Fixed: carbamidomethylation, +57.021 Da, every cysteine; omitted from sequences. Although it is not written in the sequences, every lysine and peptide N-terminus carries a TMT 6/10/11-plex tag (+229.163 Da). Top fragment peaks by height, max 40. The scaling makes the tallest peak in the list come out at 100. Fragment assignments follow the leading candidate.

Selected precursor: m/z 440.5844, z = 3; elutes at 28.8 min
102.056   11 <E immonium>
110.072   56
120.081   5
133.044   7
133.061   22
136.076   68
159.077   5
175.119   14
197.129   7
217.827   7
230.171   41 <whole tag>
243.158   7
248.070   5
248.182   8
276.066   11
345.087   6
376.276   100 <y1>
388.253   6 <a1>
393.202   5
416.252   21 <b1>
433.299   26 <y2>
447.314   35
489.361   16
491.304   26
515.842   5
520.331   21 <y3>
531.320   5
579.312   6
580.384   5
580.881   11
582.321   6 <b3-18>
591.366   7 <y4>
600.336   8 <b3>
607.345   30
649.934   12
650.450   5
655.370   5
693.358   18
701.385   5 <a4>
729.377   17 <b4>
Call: WPSEASGK [almost certain, 99%]
Elemental formula: C54[13C]8H96N12[15N]2O17
Backbone bonds with an ion: 6 of 7
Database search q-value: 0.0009
Source protein: MIA SH3 domain ER export factor 3 (Mia3, A0ABK0LMS4)
Position in protein: 1782-1789
Residues the ladder does not order: P2-S3

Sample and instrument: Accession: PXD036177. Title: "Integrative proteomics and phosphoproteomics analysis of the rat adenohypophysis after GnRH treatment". The sample under study is from Rattus norvegicus. Sample conditions: material: adenohypophysis; multiplexed conditions: negative control and GnRH (gonadorelin) treated. Proteins were proteolysed with trypsin. Fragmentation was carried out by HCD, with Q Exactive HF as the instrument.